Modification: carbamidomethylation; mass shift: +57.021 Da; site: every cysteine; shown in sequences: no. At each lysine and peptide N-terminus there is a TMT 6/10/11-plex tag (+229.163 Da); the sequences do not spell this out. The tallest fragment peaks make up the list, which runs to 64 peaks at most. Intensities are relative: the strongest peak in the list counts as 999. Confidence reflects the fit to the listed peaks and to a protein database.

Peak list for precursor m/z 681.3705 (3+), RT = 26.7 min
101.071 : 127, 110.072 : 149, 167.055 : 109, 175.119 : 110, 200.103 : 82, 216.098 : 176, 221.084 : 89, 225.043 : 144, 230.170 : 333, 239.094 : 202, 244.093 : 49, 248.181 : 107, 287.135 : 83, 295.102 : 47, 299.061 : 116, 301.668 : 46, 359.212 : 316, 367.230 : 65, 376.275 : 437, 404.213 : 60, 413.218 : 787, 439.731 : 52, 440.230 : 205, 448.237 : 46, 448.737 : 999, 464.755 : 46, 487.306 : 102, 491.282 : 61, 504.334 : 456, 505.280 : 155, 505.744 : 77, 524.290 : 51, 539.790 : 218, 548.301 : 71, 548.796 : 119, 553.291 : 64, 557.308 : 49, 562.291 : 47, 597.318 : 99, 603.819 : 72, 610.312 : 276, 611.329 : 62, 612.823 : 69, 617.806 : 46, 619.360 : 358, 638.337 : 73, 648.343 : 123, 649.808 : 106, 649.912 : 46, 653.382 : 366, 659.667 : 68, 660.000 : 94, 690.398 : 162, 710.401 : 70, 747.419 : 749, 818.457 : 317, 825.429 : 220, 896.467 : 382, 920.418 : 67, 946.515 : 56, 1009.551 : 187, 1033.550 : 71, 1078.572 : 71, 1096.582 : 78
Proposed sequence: HTELDALSQAGADQK
Estimated confidence: 0.99
Alternative assignments: none in contention
Mods: only the fixed ones
Precursor error: +2.5 ppm
Bond coverage: 13 of 14
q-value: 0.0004
Neutral mass: 2041.090 Da
Peptide ends: one end was not made by the enzyme
Residues whose order the peaks leave open: T2-E3
Annotation:
376.275,y1
504.334,y2
619.360,y3
690.398,y4
747.419,y5
818.457,y6
946.515,y7
1033.550,y8
367.230,b1
597.318,b3
710.401,b4
825.429,b5
413.218,b5^2+
896.467,b6
448.737,b6^2+
1009.551,b7
505.280,b7^2+
1096.582,b8
548.796,b8^2+
612.823,b9^2+
648.343,b10^2+
487.306,y2-NH3
301.668,y3-NH3^2+
464.755,y7-H2O^2+
404.213,b5-H2O^2+
439.731,b6-H2O^2+
1078.572,b8-H2O
539.790,b8-H2O^2+
603.819,b9-H2O^2+
200.103,int QA
216.098,int SQ
244.093,int DQ
287.135,int SQA
101.071,imm Q
110.072,imm H
230.170,whole tag

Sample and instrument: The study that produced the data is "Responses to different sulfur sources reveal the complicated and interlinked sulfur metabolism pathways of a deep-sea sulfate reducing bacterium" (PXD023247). The sample derives from Oceanidesulfovibrio marinus. The sample: run type: fraction series; strain: CS1; material: cells. The proteins were cleaved with trypsin. These are HCD spectra acquired on Q Exactive Plus.